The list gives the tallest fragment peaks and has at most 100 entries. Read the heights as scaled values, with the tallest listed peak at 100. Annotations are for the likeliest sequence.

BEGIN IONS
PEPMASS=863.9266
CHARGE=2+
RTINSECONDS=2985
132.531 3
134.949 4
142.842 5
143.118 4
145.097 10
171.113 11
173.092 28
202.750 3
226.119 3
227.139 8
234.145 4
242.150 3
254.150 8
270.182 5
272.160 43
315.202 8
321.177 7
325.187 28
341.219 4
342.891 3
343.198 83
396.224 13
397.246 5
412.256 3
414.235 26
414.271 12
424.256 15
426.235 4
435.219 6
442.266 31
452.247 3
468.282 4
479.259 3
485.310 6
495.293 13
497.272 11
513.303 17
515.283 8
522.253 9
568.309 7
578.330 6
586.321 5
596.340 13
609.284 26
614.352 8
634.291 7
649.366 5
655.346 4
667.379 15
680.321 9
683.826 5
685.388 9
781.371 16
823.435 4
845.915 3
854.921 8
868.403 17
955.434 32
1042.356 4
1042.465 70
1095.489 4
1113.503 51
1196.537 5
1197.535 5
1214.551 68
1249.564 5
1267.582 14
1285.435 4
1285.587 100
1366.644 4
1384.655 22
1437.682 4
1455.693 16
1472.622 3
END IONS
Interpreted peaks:
mz,ion
234.145,y2 +SK
321.177,y3 +S
435.219,y4 +N
522.253,y5 +S
609.284,y6 +S
680.321,y7 +A
781.371,y8 +T
868.403,y9 +S
955.434,y10 +S
1042.465,y11 +S
1113.503,y12 +A
1214.551,y13 +T
1285.587,y14 +A
1384.655,y15 +V
1455.693,y16 +A
173.092,b2 +TA
272.160,b3 +V
343.198,b4 +A
442.266,b5 +V
513.303,b6 +A
614.352,b7 +T
685.388,b8 +A
1095.489,y12-H2O
1196.537,y13-H2O
1267.582,y14-H2O
634.291,y14-H2O++
1366.644,y15-H2O
683.826,y15-H2O++
1437.682,y16-H2O
254.150,b3-H2O
325.187,b4-H2O
424.256,b5-H2O
495.293,b6-H2O
596.340,b7-H2O
667.379,b8-H2O
145.097,a2
315.202,a4
414.271,a5
485.310,a6
854.921,parent-H2O++
143.118,internal AV-CO
171.113,internal AV
242.150,internal AVA
270.182,internal VAV
341.219,internal AVAV
1197.535,y13-H2O 13C
Proposed sequence: TAVAVATASSSTASSNSSK
Probability: 0.99
Could also be: none
Chemical formula: C68H119N21O31; Calculated mass: 1725.8381 Da; Precursor error: +0.3 ppm; Cleavages seen: 16 of 18; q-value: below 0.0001

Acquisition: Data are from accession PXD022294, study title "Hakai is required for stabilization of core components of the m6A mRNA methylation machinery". This sample is of Drosophila melanogaster origin. Experimental condition: strain: S2R+; material: cells; genotype: control knockdown (lacZ dsRNA). The peptides come from proteins digested with trypsin. The fragmentation method was HCD, and the measurements were made on Q Exactive Plus.